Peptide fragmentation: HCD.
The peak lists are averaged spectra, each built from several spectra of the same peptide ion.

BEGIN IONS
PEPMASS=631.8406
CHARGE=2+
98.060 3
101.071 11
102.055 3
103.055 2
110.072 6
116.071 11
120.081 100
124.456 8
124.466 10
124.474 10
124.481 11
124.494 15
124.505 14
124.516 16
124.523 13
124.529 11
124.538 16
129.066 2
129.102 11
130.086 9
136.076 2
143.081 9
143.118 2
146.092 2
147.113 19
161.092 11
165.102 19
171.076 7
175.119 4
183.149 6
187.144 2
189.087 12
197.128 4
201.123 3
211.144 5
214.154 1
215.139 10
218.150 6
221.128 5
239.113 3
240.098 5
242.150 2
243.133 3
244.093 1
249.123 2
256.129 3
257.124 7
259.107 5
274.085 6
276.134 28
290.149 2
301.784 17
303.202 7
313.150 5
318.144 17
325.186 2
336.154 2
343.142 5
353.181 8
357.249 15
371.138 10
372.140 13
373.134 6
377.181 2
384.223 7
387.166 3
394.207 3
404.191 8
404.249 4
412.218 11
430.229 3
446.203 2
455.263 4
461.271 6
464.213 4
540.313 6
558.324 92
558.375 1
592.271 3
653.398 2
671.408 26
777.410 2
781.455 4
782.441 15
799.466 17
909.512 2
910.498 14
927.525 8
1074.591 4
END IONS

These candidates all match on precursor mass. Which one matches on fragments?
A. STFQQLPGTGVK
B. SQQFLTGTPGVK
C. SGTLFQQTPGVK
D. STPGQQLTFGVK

Option A, STFQQLPGTGVK.

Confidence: 99%
Fragment ions:
  101.071 immonium Q
  120.081 immonium F
  129.102 y1-H2O
  130.086 y1-NH3
  147.113 y1
  161.092 a2
  171.076 b2-H2O
  183.149 int(LP-CO)
  189.087 b2
  211.144 int(LP)
  214.154 int(QL-CO)
  221.128 int(TF-CO)
  242.150 int(QL)
  249.123 int(TF)
  256.129 int(PGT)
  257.124 int(QQ)
  276.134 int(FQ)
  303.202 y3
  313.150 int(PGTG)
  318.144 b3-H2O
  336.154 b3
  377.181 int(TFQ)
  404.191 int(FQQ)
  404.249 y4
  412.218 int(PGTGV)
  446.203 b4-H2O
  455.263 y9-H2O 2+
  461.271 y5
  464.213 b4
  540.313 y6-H2O
  558.324 y6
  592.271 b5
  653.398 y7-H2O
  671.408 y7
  781.455 y8-H2O
  782.441 y8-NH3
  799.466 y8
  909.512 y9-H2O
  910.498 y9-NH3
  927.525 y9
  1074.591 y10